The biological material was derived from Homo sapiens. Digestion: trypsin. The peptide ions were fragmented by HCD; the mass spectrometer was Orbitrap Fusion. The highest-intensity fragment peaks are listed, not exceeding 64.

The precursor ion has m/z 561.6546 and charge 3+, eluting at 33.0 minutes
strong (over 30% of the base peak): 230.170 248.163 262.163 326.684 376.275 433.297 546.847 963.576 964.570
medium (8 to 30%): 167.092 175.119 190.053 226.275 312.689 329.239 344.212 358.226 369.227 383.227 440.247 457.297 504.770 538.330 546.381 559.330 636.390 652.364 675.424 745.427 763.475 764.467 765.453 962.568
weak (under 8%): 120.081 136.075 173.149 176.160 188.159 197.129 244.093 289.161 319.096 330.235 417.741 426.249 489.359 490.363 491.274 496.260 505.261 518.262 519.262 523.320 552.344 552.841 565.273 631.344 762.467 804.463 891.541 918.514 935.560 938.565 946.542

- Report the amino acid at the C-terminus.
  Residue: lysine (K).

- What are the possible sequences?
  [+229.1629]-VH[+57.0215]ELNEEIGK[+229.1629]
ID confidence: 90%

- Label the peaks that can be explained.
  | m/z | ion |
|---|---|
| 230.170 | whole tag |
| 244.093 | int. NE |
| 262.163 | b2^2+ |
| 326.684 | b3^2+ |
| 329.239 | b1 |
| 376.275 | y1 |
| 383.227 | b4^2+ |
| 433.297 | y2 |
| 440.247 | b5^2+ |
| 496.260 | b6-NH3^2+ |
| 504.770 | b6^2+ |
| 523.320 | b2 |
| 546.381 | y3 |
| 652.364 | b3 |
| 675.424 | y4 |
| 765.453 | b4 |
| 804.463 | y5 |
| 918.514 | y6 |

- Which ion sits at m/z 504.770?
  It is b6^2+ at m/z 504.770: the first 6 residues (VHELNE), charge 2+.

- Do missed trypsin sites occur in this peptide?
  Missed sites: 0.

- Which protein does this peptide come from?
  Putative RNA-binding protein Luc7-like 1 (LUC7L, Q9NQ29), residues 126 to 135; the same sequence is also encoded elsewhere (other genes: 1).